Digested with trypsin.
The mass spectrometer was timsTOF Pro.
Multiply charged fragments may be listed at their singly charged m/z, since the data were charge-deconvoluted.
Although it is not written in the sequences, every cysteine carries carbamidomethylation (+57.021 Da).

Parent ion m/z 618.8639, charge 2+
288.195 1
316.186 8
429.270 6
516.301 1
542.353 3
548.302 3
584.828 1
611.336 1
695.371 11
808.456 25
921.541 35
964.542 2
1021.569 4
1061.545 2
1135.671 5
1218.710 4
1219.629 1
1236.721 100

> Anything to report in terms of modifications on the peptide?
Yes, modified as follows: hydroxyisobutyrylation on K2.

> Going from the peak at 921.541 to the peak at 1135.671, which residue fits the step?
Taking the difference yields 214.130, in agreement with lysine (K) with hydroxyisobutyrylation, residue mass 214.132.

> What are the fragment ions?
a_2 288.195, b_2 316.186, b_3 429.270, b_4 542.353, y_5 548.302, y_6 695.371, y_7 808.456, y_8 921.541, y_9 1135.671, precursor 1236.721

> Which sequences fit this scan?
TK[hydroxyisobutyryl]IIFQVSSK
Estimated confidence: 90%

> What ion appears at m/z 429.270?
That peak, m/z 429.270, is b_3: the first 3 residues (TKI), charge 1+.

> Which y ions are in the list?
y5, y6, y7, y8 and y9.